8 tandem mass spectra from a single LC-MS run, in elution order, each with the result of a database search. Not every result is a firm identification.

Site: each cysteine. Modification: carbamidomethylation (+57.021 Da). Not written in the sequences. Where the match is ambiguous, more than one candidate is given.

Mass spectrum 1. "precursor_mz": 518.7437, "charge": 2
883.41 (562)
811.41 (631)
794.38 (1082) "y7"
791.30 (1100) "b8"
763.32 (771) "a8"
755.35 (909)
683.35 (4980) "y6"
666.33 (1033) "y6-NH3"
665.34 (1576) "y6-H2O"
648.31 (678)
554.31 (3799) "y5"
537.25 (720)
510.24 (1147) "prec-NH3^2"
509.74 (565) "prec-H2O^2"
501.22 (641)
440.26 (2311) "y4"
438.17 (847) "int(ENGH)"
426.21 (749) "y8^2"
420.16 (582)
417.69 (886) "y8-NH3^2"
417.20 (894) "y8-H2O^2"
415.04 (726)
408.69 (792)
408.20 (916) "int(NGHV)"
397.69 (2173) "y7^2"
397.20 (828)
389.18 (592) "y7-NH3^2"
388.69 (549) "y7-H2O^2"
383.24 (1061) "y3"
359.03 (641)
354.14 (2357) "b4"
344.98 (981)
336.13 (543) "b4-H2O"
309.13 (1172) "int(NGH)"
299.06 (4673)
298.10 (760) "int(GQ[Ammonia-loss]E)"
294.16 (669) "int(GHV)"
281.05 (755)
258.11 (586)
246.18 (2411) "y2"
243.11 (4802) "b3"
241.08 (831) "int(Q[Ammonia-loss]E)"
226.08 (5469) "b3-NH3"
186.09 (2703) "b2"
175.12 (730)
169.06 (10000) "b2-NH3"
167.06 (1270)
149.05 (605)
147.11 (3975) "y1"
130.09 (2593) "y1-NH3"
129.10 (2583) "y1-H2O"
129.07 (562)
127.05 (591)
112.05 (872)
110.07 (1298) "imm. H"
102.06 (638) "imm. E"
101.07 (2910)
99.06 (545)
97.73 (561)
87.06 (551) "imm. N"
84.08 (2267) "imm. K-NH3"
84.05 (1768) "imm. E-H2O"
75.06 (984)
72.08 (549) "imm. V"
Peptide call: ANGQ[Ammonia-loss]ENGHVK, 0.50 / AN[Ammonia-loss]GQENGHVK, 0.10

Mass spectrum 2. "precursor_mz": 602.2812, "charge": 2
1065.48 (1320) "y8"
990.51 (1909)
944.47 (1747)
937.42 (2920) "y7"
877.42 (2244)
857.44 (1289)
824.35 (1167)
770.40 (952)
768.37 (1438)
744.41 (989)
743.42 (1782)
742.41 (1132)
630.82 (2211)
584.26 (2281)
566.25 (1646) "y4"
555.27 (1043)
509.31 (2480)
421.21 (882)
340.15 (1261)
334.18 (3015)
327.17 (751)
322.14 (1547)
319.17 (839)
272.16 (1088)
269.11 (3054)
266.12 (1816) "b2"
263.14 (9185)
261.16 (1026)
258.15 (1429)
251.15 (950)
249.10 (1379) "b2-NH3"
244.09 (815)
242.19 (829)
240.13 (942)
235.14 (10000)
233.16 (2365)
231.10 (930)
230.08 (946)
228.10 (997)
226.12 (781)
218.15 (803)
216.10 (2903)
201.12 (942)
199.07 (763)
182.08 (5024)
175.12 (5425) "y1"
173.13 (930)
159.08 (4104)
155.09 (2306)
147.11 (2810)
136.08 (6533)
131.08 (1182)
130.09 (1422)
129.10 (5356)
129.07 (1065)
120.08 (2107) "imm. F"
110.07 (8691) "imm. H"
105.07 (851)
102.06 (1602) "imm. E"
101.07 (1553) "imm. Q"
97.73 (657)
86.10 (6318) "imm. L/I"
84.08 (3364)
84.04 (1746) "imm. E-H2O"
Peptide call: HQIEEEFDR as its M+1 isotope, 0.75

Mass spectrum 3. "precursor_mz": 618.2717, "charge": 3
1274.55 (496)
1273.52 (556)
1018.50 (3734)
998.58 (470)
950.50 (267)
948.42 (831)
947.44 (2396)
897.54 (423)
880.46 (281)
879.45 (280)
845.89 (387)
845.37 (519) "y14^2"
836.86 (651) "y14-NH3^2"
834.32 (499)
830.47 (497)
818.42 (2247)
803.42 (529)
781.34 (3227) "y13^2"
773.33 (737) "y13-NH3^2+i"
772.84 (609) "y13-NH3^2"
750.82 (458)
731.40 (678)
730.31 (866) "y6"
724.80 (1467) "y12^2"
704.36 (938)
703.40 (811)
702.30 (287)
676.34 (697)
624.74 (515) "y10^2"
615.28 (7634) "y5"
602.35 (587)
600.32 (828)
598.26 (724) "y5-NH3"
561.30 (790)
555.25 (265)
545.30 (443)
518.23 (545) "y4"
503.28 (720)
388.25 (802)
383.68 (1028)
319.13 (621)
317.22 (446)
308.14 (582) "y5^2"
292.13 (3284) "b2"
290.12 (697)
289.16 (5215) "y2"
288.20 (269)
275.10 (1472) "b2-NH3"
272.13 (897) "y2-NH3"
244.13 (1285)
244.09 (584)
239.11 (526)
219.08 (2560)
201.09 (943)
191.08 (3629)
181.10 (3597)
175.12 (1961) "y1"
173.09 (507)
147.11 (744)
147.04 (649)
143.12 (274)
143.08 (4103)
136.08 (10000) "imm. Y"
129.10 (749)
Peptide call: YQLSIHETEDPNDNR, carrying a sodium ion in place of a proton (+21.982 Da) at an undetermined site, 0.90
Protein: Sodium/potassium-transporting ATPase subunit alpha-3 (Atp1a3, Q6PIC6) | Residues: 478-492

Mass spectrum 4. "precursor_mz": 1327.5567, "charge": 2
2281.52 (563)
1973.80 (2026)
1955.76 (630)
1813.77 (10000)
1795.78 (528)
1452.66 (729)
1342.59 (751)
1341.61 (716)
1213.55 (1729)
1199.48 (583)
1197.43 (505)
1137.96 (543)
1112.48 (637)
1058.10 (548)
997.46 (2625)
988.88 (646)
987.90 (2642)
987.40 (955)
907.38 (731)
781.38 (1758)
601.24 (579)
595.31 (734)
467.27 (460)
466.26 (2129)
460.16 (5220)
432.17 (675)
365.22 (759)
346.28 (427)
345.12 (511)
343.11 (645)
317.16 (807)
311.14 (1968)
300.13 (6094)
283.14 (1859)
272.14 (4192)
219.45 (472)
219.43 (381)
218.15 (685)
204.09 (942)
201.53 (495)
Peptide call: unassigned

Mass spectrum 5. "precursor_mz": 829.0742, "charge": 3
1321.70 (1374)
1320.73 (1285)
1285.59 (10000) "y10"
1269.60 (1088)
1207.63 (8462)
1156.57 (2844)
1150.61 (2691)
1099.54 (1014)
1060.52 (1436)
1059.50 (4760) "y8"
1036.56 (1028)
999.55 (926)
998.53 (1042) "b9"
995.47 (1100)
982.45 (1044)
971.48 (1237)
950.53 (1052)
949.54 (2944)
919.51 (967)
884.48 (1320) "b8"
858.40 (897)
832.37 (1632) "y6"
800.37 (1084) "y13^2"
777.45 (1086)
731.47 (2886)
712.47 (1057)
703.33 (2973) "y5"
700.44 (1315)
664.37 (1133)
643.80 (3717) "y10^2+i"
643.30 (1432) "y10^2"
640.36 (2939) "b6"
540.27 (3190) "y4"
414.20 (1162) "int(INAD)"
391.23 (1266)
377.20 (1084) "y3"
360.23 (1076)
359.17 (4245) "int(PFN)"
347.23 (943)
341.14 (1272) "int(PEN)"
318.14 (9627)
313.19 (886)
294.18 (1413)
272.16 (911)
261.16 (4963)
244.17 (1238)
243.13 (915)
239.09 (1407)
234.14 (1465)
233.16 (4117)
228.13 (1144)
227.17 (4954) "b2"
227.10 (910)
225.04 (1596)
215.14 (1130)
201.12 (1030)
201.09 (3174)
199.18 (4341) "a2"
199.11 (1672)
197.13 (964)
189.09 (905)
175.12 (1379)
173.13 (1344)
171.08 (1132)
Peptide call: LLINADPFNAEPENLEYYTEK as its M+2 isotope, 0.99
Modified residues: none | Theoretical neutral mass: 2482.1904 Da | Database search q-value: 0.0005 | Protein: Diacylglycerol kinase delta (Dgkd, E9PUQ8) | Residues: 743-763 | Residues the ladder does not order: I3-D6, P7-F8, A10-E11, P12-E13, N14-L15, T19-K21

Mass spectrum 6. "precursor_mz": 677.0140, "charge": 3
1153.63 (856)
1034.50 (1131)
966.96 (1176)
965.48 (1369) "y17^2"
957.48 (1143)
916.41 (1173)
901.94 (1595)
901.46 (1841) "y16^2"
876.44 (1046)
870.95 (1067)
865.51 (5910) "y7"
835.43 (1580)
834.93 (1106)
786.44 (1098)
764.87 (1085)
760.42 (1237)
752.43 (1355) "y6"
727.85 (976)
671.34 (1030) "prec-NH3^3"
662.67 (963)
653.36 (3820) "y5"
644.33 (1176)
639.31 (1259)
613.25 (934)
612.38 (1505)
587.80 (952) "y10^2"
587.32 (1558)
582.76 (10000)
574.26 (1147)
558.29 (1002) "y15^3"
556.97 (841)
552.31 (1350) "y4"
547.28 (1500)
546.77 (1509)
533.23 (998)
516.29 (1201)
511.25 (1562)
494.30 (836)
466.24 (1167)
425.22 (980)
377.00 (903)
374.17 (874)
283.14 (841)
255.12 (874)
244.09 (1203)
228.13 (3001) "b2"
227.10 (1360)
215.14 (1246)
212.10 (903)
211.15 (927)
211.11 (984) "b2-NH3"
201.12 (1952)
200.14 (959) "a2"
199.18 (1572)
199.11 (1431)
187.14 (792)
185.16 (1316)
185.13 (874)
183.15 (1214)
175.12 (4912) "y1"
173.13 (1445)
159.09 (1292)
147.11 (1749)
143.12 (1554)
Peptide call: VQENLLASGVDLVTYITR with a calcium ion in place of two protons (+37.947 Da) (unlocalised), 0.40

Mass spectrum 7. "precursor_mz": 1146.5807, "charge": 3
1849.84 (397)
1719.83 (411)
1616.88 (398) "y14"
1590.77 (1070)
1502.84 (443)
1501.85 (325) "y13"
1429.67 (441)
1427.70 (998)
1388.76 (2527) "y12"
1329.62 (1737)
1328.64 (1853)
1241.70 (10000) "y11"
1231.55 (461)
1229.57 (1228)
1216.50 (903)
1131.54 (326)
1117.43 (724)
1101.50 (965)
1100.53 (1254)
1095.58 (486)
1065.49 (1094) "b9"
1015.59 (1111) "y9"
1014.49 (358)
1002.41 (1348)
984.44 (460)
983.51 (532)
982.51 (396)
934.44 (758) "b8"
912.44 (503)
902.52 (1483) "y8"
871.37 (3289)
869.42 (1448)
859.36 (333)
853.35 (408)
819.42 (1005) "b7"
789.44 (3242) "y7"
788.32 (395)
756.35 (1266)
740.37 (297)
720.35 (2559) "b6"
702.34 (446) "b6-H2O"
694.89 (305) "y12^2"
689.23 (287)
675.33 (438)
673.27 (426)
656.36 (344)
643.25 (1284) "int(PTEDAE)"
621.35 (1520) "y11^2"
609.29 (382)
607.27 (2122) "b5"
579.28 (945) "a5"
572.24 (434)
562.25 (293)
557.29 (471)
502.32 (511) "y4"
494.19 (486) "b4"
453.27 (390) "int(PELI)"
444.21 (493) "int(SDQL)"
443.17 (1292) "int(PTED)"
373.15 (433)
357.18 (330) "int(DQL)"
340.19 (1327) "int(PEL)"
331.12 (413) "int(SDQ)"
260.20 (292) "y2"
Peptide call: YSDQLIVDMPTEDAELDLFPELIGTEEIIK as its M+1 isotope, 0.90
Modified residues: none | Theoretical neutral mass: 3435.6895 Da | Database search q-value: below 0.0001 | Protein: Receptor-type tyrosine-protein phosphatase zeta (Ptprz1, B9EKR1) | Residues: 400-429 | Residues the ladder does not order: Y1-Q4, P10-L16, P20-E21, G24-E26, E27-I28, I29-K30

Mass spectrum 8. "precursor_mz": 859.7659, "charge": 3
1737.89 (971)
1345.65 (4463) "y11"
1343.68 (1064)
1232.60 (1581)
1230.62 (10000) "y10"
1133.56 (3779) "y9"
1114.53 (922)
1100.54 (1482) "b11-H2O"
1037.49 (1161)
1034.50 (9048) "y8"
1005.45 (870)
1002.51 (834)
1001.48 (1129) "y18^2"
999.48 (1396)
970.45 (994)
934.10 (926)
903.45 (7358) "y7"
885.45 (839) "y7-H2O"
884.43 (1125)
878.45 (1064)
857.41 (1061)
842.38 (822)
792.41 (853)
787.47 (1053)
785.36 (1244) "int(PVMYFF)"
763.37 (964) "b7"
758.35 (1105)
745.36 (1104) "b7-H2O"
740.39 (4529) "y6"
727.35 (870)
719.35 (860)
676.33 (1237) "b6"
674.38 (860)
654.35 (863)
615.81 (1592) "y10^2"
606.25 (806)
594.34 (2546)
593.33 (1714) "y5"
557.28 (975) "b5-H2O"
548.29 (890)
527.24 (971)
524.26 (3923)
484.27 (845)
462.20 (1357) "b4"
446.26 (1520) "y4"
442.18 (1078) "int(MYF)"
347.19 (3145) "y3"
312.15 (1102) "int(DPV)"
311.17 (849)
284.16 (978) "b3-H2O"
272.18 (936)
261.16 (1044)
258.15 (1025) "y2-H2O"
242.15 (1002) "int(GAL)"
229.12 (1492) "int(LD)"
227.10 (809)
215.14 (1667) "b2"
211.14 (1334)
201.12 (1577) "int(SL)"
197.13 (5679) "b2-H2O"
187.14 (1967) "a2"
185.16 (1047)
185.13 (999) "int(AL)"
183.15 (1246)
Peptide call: ITSCLTSLNGALDPVMYFFVAEK as its M+1 isotope, 0.98
Modified residues: only the fixed ones | Theoretical neutral mass: 2575.2702 Da | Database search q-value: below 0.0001 | Protein: Uracil nucleotide/cysteinyl leukotriene receptor (Gpr17, Q6NS65) | Residues: 281-303 | Residues the ladder does not order: I1-T2, S3-C4, L8-L12, A21-K23

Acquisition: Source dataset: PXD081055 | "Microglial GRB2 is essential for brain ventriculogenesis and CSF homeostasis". The sample comes from Mus musculus. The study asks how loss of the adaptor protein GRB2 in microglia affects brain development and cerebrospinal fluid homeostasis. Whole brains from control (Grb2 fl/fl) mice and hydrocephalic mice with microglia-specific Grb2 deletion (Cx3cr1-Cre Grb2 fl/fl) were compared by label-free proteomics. Sample conditions: material: whole brain; genotype: microglia-specific Grb2 knockout (Cx3cr1-Cre Grb2 fl/fl); health: hydrocephalus. The enzyme used for digestion was trypsin. Instrument: Q Exactive Plus (fragmentation by HCD).